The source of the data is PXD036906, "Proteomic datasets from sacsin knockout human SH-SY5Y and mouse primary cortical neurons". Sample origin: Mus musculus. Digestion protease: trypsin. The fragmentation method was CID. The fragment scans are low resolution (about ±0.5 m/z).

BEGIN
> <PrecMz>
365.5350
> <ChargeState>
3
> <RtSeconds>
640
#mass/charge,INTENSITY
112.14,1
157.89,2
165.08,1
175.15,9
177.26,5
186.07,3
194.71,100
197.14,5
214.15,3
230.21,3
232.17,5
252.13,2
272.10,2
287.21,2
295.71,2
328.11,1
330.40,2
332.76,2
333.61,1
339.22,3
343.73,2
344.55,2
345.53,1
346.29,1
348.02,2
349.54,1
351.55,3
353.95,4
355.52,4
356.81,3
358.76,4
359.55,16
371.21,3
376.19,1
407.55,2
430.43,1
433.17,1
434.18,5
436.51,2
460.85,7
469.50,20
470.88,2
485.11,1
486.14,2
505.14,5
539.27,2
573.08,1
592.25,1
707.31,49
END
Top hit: (+229.16)-GFASDGRR, high
Molecular formula: C43[13C]4H76N15[15N]O14
Error: +0.0 ppm
Intensity explained: 65%
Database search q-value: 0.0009
Protein match: Gem-associated protein 7 (Gemin7, Q9CWY4)
Protein positions: 26-33
Protein's organism: Mus musculus
Neutral mass: 1093.583 Da
Order not fixed by the main ion series: G1-F2, G6-R7
Peak assignments: y1 at 175.15; y3^2 at 194.71; y4^2 at 252.13; prec-H2O^3 at 359.55; y3-NH3 at 371.21; b2 at 434.18; b7^2 at 460.85; b3 at 505.14; b5 at 707.31